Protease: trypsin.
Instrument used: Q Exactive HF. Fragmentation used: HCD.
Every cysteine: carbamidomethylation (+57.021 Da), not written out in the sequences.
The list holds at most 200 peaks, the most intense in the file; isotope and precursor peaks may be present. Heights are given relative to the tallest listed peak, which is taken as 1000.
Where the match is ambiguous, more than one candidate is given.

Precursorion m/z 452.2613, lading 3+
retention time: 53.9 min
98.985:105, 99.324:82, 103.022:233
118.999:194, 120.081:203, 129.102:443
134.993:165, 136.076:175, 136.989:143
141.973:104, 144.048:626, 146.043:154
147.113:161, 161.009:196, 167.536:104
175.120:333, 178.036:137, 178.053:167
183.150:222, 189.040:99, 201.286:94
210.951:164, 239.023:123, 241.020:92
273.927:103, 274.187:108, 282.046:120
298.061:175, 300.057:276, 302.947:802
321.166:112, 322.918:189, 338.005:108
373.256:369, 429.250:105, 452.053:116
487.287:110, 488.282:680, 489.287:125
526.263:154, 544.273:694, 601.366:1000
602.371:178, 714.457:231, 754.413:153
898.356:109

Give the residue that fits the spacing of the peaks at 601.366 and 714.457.
The gap is 113.091, which matches leucine or isoleucine (L/I), residue mass 113.084.

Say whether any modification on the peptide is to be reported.
Yes. The peptide carries the following: deamidation on N1.

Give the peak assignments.
175.120  y1
274.187  y2
321.166  b7++
373.256  y3
488.282  y4
489.287  y4 isotope
526.263  b6-H2O
544.273  b6
601.366  y5
602.371  y5 isotope
714.457  y6
754.413  b8

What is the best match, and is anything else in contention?
N(+0.98)KTGAAPIIDVVR
Posterior probability: 95%